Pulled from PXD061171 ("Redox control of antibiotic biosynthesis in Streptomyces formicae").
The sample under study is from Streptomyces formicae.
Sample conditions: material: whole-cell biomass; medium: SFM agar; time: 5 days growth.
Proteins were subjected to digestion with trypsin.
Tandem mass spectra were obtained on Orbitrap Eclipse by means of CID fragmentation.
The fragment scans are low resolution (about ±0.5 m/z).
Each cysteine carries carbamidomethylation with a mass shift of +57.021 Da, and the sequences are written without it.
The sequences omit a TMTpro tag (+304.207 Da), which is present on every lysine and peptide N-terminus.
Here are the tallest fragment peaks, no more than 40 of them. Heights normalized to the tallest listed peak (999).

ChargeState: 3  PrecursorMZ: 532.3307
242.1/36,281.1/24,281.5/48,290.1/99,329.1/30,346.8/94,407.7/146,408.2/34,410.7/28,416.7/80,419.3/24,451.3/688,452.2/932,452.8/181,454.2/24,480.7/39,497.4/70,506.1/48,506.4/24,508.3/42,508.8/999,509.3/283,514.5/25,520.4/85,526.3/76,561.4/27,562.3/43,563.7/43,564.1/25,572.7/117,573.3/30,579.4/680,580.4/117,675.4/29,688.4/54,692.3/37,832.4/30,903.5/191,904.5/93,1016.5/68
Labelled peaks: 451.3 -> y1 | 579.4 -> y2 | 290.1 -> y2++ | 692.3 -> y3 | 346.8 -> y3++ | 410.7 -> y5++ | 454.2 -> y6++ | 688.4 -> b5 | 832.4 -> b7 | 416.7 -> b7++ | 903.5 -> b8 | 452.2 -> b8++ | 1016.5 -> b9 | 508.8 -> b9++ | 572.7 -> b10++ | 561.4 -> y2-H2O | 562.3 -> y2-NH3 | 675.4 -> y3-NH3 | 480.7 -> y7-H2O++ | 407.7 -> b7-H2O++ | 580.4 -> y2 13C | 904.5 -> b8 13C
Call: LAGAASGALQK
Assignment confidence: confident, 99%
Close rivals: n/a
Modified residues: only the fixed ones; Chemical formula: C58[13C]14H125N15[15N]4O20; Theoretical neutral mass: 1593.9699 Da; Precursor mass error: +0.2 ppm; Backbone bonds with an ion: 6 of 10; Order not shown by the fragments: L1-A5